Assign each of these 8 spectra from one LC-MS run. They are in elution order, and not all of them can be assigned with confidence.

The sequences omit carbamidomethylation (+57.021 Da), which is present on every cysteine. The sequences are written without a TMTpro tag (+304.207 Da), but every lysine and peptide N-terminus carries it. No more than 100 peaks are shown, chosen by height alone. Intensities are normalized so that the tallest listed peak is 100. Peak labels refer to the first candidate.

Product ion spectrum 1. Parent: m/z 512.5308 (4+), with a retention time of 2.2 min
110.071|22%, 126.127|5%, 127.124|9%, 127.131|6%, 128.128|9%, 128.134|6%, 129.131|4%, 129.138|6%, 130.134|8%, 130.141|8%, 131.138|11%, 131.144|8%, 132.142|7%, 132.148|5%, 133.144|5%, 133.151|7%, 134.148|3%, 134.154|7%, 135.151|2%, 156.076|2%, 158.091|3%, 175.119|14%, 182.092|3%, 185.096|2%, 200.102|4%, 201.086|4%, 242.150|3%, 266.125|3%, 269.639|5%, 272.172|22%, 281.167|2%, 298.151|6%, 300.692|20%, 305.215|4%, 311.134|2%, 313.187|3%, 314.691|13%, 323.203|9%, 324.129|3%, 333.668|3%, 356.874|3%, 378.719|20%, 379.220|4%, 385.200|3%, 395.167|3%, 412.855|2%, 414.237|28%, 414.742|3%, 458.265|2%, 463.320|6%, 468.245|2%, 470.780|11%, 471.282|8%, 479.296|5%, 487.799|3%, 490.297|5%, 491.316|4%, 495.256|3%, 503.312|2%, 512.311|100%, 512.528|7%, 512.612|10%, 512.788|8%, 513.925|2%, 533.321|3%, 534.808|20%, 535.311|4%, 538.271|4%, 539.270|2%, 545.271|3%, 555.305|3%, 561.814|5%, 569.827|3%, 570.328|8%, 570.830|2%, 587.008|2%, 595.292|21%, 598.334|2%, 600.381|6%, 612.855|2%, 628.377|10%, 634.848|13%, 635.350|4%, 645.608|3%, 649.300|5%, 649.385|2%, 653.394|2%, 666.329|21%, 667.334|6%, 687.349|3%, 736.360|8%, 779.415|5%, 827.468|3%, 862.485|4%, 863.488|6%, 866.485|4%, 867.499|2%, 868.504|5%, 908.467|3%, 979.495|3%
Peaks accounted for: 175.119 -> y1 +R, 272.172 -> y2 +P, 538.271 -> y4 +EH, 269.639 -> y4²⁺, 666.329 -> y5 +Q, 333.668 -> y5²⁺, 779.415 -> y6 +L, 979.495 -> y8 +EA, 598.334 -> b7²⁺, 158.091 -> y1-NH3, 649.300 -> y5-NH3, 313.187 -> internal ALQ, 395.167 -> internal QEH, 110.071 -> H immonium, 305.215 -> cleaved tag, 126.127 -> reporter ion, 127.124 -> reporter ion, 127.131 -> reporter ion, 128.128 -> reporter ion, 128.134 -> reporter ion, 129.131 -> reporter ion, 129.138 -> reporter ion, 130.134 -> reporter ion, 130.141 -> reporter ion, 131.138 -> reporter ion, 131.144 -> reporter ion, 132.142 -> reporter ion, 132.148 -> reporter ion, 133.144 -> reporter ion, 133.151 -> reporter ion, 134.148 -> reporter ion, 134.154 -> reporter ion, 135.151 -> reporter ion, 539.270 -> y4+i, 667.334 -> y5+i
Peptide: RVFEMVEALQEHPR with an M+2 precursor (high, 98%)

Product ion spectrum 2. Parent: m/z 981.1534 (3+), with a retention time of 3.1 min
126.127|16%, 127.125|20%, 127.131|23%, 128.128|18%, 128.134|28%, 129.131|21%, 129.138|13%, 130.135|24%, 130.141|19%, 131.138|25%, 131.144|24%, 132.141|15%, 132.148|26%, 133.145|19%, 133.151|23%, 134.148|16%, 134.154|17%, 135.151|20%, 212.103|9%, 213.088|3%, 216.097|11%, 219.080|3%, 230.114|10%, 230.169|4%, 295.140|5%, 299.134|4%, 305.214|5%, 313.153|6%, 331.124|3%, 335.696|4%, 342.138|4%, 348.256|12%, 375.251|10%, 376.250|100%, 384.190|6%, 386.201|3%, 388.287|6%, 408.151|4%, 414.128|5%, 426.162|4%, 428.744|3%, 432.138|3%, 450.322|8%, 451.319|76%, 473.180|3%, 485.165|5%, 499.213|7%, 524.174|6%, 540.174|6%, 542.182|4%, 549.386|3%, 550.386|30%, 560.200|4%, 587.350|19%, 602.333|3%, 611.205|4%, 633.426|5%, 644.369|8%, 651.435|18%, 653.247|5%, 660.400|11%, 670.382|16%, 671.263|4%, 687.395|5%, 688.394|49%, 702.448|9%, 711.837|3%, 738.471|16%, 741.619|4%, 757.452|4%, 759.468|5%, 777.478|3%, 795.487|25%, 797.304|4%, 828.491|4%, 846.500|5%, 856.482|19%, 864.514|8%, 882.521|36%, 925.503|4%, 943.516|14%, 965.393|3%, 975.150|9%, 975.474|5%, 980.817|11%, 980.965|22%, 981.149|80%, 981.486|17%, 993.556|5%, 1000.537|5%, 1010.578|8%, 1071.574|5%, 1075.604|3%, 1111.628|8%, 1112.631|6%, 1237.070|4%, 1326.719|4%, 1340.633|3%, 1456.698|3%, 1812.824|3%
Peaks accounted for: 451.319 -> y1 +K, 550.386 -> y2 +V, 651.435 -> y3 +T, 738.471 -> y4 +S, 795.487 -> y5 +G, 882.521 -> y6 +S, 1010.578 -> y7 +Q, 1111.628 -> y8 +T, 1326.719 -> y10 +SQ, 376.250 -> b1 +A, 587.350 -> b3 +PN, 688.394 -> b4 +T, 856.482 -> b6 +PA, 943.516 -> b7 +S, 1000.537 -> b8 +G, 1071.574 -> b9 +A, 1340.633 -> b12 +N(-17.03)GD, 633.426 -> y3-H2O, 777.478 -> y5-H2O, 864.514 -> y6-H2O, 993.556 -> y7-NH3, 670.382 -> b4-H2O, 925.503 -> b7-H2O, 1812.824 -> b17-H2O, 348.256 -> a1, 660.400 -> a4, 828.491 -> a6, 975.150 -> precursor-H2O³⁺, 981.149 -> precursor³⁺, 212.103 -> internal PN, 216.097 -> internal NT, 219.080 -> internal SM, 230.114 -> internal QT, 384.190 -> internal NTPA, 305.214 -> cleaved tag, 126.127 -> reporter ion, 127.125 -> reporter ion, 127.131 -> reporter ion, 128.128 -> reporter ion, 128.134 -> reporter ion, 129.131 -> reporter ion, 129.138 -> reporter ion, 130.135 -> reporter ion, 130.141 -> reporter ion, 131.138 -> reporter ion, 131.144 -> reporter ion, 132.141 -> reporter ion, 132.148 -> reporter ion, 133.145 -> reporter ion, 133.151 -> reporter ion, 134.148 -> reporter ion, 134.154 -> reporter ion, 135.151 -> reporter ion, 981.486 -> precursor³⁺+i, 1112.631 -> y8+i
Peptide: APNTPASGAN(-17.03)GDGSMSQTQSGSTVK (medium, 70%)

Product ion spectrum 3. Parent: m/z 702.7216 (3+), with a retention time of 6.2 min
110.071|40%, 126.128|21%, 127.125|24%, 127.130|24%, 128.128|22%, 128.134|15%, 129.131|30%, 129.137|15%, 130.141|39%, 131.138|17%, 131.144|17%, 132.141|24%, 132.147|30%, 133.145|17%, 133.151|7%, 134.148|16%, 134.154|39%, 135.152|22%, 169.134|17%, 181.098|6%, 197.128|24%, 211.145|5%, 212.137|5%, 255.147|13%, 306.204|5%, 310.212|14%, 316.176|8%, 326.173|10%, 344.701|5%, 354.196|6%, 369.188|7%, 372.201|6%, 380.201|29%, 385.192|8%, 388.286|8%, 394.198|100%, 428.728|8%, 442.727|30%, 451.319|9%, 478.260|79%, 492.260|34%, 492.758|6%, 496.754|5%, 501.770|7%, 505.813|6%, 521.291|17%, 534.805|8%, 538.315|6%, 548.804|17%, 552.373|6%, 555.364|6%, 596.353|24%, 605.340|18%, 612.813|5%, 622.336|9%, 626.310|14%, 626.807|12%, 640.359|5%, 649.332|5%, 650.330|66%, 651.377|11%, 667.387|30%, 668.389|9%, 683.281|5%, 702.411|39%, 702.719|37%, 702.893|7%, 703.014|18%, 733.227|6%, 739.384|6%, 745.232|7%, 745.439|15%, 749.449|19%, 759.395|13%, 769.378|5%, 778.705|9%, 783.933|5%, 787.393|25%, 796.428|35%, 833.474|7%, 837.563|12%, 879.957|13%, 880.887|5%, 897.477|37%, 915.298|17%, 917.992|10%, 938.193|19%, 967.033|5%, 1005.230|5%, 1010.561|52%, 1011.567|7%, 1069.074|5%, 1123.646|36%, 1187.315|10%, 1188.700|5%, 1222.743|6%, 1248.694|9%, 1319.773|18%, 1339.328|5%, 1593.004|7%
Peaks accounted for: 596.353 -> y5, 667.387 -> y6 +A, 796.428 -> y7 +E, 897.477 -> y8 +T, 1010.561 -> y9 +L, 1123.646 -> y10 +L, 1319.773 -> y12 +PV, 521.291 -> b2 +SE, 650.330 -> b3 +E, 787.393 -> b4 +H, 394.198 -> b4²⁺, 442.727 -> b5²⁺ +P, 492.260 -> b6²⁺ +V, 548.804 -> b7²⁺ +L, 605.340 -> b8²⁺ +L, 917.992 -> b14²⁺, 255.147 -> y2-NH3, 369.188 -> y3-NH3, 651.377 -> y12-H2O²⁺, 769.378 -> b4-H2O, 385.192 -> b4-H2O²⁺, 622.336 -> a3, 759.395 -> a4, 702.719 -> precursor³⁺, 169.134 -> internal PV-CO, 197.128 -> internal PV, 211.145 -> internal PL, 310.212 -> internal PVL, 110.071 -> H immonium, 126.128 -> reporter ion, 127.125 -> reporter ion, 127.130 -> reporter ion, 128.128 -> reporter ion, 128.134 -> reporter ion, 129.131 -> reporter ion, 129.137 -> reporter ion, 130.141 -> reporter ion, 131.138 -> reporter ion, 131.144 -> reporter ion, 132.141 -> reporter ion, 132.147 -> reporter ion, 133.145 -> reporter ion, 133.151 -> reporter ion, 134.148 -> reporter ion, 134.154 -> reporter ion, 135.152 -> reporter ion, 492.758 -> b6²⁺+i, 668.389 -> y6+i, 1011.567 -> y9+i
Peptide: SEEHPVLLTEAPLNPR (high, 99%)

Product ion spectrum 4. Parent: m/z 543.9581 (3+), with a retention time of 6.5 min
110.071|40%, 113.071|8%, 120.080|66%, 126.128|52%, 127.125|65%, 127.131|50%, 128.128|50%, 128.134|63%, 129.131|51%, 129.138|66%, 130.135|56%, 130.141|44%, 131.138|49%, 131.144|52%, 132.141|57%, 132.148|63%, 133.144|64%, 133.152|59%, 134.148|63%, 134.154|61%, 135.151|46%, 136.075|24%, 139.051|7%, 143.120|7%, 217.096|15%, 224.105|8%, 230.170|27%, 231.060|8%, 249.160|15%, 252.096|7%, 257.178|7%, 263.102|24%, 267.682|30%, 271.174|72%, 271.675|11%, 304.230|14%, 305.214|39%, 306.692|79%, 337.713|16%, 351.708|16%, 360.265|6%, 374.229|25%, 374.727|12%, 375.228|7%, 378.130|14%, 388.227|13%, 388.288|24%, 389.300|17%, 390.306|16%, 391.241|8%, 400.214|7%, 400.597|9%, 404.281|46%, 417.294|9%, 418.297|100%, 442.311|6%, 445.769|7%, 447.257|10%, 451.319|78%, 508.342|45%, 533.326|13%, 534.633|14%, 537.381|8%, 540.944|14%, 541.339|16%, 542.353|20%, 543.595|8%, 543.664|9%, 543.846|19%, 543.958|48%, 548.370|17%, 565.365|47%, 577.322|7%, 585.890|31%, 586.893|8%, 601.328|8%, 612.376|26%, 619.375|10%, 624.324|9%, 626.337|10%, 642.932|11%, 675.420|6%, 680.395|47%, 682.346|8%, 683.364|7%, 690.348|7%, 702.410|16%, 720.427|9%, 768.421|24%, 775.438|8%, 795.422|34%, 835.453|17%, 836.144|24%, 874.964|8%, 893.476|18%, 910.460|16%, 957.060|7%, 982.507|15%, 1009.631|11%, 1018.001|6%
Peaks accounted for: 451.319 -> y1 +K, 508.342 -> y2 +G, 720.427 -> y4 +ET(-18.01), 835.453 -> y5 +D, 418.297 -> b1 +L, 565.365 -> b2 +F, 680.395 -> b3 +D, 795.422 -> b4 +D, 910.460 -> b5 +D, 702.410 -> y4-H2O, 351.708 -> y4-H2O²⁺, 537.381 -> a2, 543.958 -> precursor³⁺, 378.130 -> internal FDD, 120.080 -> F immonium, 305.214 -> cleaved tag, 126.128 -> reporter ion, 127.125 -> reporter ion, 127.131 -> reporter ion, 128.128 -> reporter ion, 128.134 -> reporter ion, 129.131 -> reporter ion, 129.138 -> reporter ion, 130.135 -> reporter ion, 130.141 -> reporter ion, 131.138 -> reporter ion, 131.144 -> reporter ion, 132.141 -> reporter ion, 132.148 -> reporter ion, 133.144 -> reporter ion, 133.152 -> reporter ion, 134.148 -> reporter ion, 134.154 -> reporter ion, 135.151 -> reporter ion
Peptide: LFDDDET(-18.01)GK (low, 60%); LFDDDE(-18.01)TGK (very low, 25%)
The doubt is over which residue is modified.

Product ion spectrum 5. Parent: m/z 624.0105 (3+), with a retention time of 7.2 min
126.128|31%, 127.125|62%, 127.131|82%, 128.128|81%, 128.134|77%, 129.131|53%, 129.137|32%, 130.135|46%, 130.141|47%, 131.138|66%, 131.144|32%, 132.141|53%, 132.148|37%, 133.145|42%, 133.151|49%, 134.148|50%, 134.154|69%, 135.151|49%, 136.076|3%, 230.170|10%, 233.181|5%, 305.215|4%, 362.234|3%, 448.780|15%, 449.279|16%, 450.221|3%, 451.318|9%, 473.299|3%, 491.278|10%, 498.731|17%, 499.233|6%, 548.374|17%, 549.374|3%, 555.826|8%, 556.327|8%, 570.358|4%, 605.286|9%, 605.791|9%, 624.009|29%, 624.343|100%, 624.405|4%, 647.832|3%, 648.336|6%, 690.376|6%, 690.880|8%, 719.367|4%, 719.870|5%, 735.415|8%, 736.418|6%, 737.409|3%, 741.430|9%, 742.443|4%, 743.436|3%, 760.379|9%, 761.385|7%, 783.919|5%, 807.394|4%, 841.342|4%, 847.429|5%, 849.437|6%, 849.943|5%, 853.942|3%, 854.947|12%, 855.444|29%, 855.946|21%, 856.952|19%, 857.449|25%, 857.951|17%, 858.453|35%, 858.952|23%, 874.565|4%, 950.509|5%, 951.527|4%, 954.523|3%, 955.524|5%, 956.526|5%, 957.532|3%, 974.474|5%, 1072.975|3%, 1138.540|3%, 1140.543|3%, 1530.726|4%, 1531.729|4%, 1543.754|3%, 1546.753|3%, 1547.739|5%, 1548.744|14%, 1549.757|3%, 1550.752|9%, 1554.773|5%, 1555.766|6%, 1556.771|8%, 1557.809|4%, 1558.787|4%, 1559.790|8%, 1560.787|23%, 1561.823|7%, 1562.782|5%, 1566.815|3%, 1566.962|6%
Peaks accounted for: 451.318 -> y1 +K, 548.374 -> y2 +P, 874.565 -> y5 +VNL, 555.826 -> y7²⁺ +VD(+21.98), 690.376 -> y10²⁺ +GPD, 362.234 -> b1 +G, 491.278 -> b2 +E, 760.379 -> b5 +GPD, 624.009 -> precursor³⁺, 305.215 -> cleaved tag, 126.128 -> reporter ion, 127.125 -> reporter ion, 127.131 -> reporter ion, 128.128 -> reporter ion, 128.134 -> reporter ion, 129.131 -> reporter ion, 129.137 -> reporter ion, 130.135 -> reporter ion, 130.141 -> reporter ion, 131.138 -> reporter ion, 131.144 -> reporter ion, 132.141 -> reporter ion, 132.148 -> reporter ion, 133.145 -> reporter ion, 133.151 -> reporter ion, 134.148 -> reporter ion, 134.154 -> reporter ion, 135.151 -> reporter ion, 549.374 -> y2+i, 556.327 -> y7²⁺+i, 690.880 -> y10²⁺+i, 761.385 -> b5+i
Peptide: GEGPDVDVNLPK + a sodium ion in place of a proton (+21.982 Da) (site open) (low, 40%)

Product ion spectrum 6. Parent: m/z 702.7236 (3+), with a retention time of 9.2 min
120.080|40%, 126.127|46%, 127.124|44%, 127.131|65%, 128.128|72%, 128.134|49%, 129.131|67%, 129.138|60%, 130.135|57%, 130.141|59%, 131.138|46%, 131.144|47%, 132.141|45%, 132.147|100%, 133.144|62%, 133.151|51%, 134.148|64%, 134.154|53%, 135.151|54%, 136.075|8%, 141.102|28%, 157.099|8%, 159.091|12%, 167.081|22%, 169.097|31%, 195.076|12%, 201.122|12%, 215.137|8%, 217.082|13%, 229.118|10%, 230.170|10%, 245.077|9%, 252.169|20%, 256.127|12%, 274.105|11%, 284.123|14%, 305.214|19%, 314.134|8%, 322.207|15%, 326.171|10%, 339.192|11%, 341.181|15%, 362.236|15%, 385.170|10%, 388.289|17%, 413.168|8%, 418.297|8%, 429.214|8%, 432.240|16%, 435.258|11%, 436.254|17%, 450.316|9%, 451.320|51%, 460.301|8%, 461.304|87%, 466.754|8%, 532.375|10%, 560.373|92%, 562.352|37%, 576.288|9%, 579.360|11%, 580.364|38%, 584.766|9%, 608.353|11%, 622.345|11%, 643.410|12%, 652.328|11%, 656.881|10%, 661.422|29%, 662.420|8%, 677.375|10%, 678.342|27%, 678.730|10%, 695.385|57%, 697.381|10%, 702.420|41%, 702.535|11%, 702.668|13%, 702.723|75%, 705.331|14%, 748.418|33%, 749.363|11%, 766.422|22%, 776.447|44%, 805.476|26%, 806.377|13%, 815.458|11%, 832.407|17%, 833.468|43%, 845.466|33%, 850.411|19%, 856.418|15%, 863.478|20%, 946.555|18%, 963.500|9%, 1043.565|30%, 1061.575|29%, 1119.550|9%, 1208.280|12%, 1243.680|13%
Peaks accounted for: 451.320 -> y1 +K, 580.364 -> y2 +E, 695.385 -> y3 +D, 766.422 -> y4 +A, 863.478 -> y5 +P, 432.240 -> y5²⁺, 362.236 -> b1 +G, 461.304 -> b2 +V, 560.373 -> b3 +V, 661.422 -> b4 +T, 815.458 -> b6 +N(-17.03)G, 1043.565 -> b8 +LD, 1243.680 -> b10 +LS, 562.352 -> y2-H2O, 677.375 -> y3-H2O, 339.192 -> y3-H2O²⁺, 748.418 -> y4-H2O, 845.466 -> y5-H2O, 466.754 -> y6-H2O²⁺, 643.410 -> b4-H2O, 532.375 -> a3, 702.723 -> precursor³⁺, 256.127 -> internal SPA, 284.123 -> internal PAD, 413.168 -> internal PADE, 305.214 -> cleaved tag, 126.127 -> reporter ion, 127.124 -> reporter ion, 127.131 -> reporter ion, 128.128 -> reporter ion, 128.134 -> reporter ion, 129.131 -> reporter ion, 129.138 -> reporter ion, 130.135 -> reporter ion, 130.141 -> reporter ion, 131.138 -> reporter ion, 131.144 -> reporter ion, 132.141 -> reporter ion, 132.147 -> reporter ion, 133.144 -> reporter ion, 133.151 -> reporter ion, 134.148 -> reporter ion, 134.154 -> reporter ion, 135.151 -> reporter ion, 662.420 -> b4+i
Peptide: GVVTN(-17.03)GLDLSPADEK (medium, 75%)

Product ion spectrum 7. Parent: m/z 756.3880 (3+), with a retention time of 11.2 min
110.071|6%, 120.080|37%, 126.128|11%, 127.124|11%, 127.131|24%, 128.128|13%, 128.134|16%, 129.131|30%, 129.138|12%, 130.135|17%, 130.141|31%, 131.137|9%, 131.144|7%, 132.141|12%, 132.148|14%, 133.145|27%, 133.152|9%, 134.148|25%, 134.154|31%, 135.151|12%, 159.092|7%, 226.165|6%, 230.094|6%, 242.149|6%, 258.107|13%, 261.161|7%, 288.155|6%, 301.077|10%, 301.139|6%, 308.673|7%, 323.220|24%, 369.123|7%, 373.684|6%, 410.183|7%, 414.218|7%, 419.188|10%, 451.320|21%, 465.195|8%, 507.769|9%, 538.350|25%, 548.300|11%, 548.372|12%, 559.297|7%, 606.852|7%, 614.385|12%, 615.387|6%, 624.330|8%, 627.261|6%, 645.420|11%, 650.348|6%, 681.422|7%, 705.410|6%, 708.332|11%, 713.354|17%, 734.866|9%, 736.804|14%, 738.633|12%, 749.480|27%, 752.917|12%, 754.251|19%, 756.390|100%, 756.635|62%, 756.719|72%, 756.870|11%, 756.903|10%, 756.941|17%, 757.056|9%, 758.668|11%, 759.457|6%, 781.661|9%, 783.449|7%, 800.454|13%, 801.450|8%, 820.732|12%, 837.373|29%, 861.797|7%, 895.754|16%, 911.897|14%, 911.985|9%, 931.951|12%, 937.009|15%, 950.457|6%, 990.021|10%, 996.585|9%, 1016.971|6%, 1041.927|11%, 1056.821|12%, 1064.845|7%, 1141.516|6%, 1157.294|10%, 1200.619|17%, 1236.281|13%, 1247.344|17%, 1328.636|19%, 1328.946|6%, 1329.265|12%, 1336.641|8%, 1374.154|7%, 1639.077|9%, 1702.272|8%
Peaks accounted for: 451.320 -> y1 +K, 226.165 -> y1²⁺, 614.385 -> y2 +Y, 800.454 -> y4 +GE, 548.300 -> b2 +QN(+0.98), 708.332 -> b3 +C, 837.373 -> b4 +E, 950.457 -> b5 +L, 650.348 -> y8-H2O²⁺, 756.390 -> precursor³⁺, 120.080 -> F immonium, 126.128 -> reporter ion, 127.124 -> reporter ion, 127.131 -> reporter ion, 128.128 -> reporter ion, 128.134 -> reporter ion, 129.131 -> reporter ion, 129.138 -> reporter ion, 130.135 -> reporter ion, 130.141 -> reporter ion, 131.137 -> reporter ion, 131.144 -> reporter ion, 132.141 -> reporter ion, 132.148 -> reporter ion, 133.145 -> reporter ion, 133.152 -> reporter ion, 134.148 -> reporter ion, 134.154 -> reporter ion, 135.151 -> reporter ion, 615.387 -> y2+i, 756.719 -> precursor³⁺+i
Peptide: QN(+0.98)CELFEQLGEYK (low, 60%); Q(+0.98)NCELFEQLGEYK (very low, 35%)
The doubt is over which residue is modified.

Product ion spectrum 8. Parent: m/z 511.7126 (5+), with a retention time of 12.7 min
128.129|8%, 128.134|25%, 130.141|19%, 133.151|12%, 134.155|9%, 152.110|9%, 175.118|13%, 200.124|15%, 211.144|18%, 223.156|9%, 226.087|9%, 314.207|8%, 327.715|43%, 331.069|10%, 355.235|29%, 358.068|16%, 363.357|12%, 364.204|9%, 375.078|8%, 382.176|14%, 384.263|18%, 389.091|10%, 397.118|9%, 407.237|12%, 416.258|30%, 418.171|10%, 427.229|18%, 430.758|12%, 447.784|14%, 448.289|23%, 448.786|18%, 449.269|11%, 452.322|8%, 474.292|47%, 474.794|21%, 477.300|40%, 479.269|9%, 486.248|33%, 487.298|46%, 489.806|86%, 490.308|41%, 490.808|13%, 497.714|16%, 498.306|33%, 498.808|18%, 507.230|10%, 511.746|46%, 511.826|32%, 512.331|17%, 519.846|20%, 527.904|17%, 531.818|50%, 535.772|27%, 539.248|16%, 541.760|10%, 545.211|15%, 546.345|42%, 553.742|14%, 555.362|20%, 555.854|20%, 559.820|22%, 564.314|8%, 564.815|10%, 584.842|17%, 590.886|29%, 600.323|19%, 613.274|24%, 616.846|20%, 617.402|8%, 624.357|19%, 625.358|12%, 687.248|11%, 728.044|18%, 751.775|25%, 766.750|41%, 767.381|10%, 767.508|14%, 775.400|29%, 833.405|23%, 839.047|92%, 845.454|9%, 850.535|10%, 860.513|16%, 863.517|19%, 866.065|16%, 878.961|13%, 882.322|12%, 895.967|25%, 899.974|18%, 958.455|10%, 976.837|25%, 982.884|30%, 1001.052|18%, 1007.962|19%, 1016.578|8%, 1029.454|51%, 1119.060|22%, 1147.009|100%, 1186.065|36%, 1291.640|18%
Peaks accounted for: 175.118 -> y1 +R, 416.258 -> y3 +QL, 487.298 -> y4 +A, 624.357 -> y5 +H, 850.535 -> y7 +LL, 474.292 -> y8²⁺ +P, 559.820 -> y10²⁺ +GN, 616.846 -> y11²⁺ +N, 449.269 -> y12³⁺ +L, 327.715 -> b3²⁺ +LVH, 767.508 -> b4 +L, 384.263 -> b4²⁺, 448.289 -> b5²⁺ +Q, 555.362 -> b7²⁺ +TL, 200.124 -> y3-NH3²⁺, 489.806 -> b6-H2O²⁺, 546.345 -> b7-H2O²⁺, 314.207 -> internal TLV, 128.129 -> reporter ion, 128.134 -> reporter ion, 130.141 -> reporter ion, 133.151 -> reporter ion, 134.155 -> reporter ion, 448.786 -> b5²⁺+i, 474.794 -> y8²⁺+i, 490.308 -> b6-H2O²⁺+i, 490.808 -> b6-H2O²⁺+2i, 625.358 -> y5+i
Peptide: LVHLQTLVLNGNPLLHAQLR with an M+1 precursor (high, 99%)

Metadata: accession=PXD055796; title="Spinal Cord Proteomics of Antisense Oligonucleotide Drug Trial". The sample material stems from Homo sapiens. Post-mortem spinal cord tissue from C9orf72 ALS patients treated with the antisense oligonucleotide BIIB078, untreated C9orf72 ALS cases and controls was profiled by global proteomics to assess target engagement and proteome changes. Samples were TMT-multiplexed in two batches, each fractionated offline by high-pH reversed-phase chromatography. The sample: run type: fraction series; material: spinal cord tissue; extract: high-pH reversed-phase peptide fraction; fraction: 62. The peptides come from proteins digested with trypsin. These are HCD spectra acquired on Orbitrap Astral.